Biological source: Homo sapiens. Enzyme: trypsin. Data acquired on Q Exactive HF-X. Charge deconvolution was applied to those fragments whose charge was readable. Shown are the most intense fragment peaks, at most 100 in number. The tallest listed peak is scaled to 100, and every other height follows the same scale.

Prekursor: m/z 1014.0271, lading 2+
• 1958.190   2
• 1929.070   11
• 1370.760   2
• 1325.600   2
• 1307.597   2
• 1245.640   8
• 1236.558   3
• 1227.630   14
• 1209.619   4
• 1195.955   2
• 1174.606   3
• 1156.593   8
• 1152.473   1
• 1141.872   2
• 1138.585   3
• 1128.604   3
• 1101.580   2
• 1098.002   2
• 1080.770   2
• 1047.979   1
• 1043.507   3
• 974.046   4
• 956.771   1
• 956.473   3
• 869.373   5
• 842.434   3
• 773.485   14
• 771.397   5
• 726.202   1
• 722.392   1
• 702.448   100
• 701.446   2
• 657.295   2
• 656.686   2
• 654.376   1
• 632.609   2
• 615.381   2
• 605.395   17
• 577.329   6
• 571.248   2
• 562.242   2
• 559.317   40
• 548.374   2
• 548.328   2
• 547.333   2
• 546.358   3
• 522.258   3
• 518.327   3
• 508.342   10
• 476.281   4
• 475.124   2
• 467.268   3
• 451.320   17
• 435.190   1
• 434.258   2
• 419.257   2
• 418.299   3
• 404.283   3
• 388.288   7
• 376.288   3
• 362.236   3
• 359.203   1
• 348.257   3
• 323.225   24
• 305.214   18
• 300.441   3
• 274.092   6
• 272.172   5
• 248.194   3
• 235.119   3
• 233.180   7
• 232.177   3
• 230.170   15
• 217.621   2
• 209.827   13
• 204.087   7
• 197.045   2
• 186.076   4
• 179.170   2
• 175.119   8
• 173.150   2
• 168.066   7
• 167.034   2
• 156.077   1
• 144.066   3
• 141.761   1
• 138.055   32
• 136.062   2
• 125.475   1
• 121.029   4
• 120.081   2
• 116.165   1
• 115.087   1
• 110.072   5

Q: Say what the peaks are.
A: 451.320 = y1 +K(+304.21) | 508.342 = y2 +G | 605.395 = y3 +P | 702.448 = y4 +P | 773.485 = y5 +A | 1370.760 = y11 | 362.236 = b1 +(+304.21)-G | 419.257 = b2 +G | 476.281 = b3 +G | 657.295 = b4 +T(+79.97) | 869.373 = b6 +PD | 1325.600 = b11 | 559.317 = b4-H3PO4 | 771.397 = b6-H3PO4 | 842.434 = b7-H3PO4 | 956.473 = b8-H3PO4 | 1043.507 = b9-H3PO4 | 1156.593 = b10-H3PO4 | 1236.558 = b10-H2O | 1227.630 = b11-H3PO4 | 1307.597 = b11-H2O | 305.214 = tag ion

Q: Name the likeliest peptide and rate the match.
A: (+304.21)-GGGT(+79.97)PDANSLAPPGK(+304.21) (near certain)

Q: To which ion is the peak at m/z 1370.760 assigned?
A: The ion observed at m/z 1370.760 is y11. It represents the last 11 residues (PDANSLAPPGK), charge 1+.

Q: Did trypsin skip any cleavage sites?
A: Zero missed sites.

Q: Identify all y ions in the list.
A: y1, y2, y3, y4, y5 and y11.

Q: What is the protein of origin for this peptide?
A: Pygopus homolog 2 (PYGO2, Q9BRQ0), residues 299 to 313.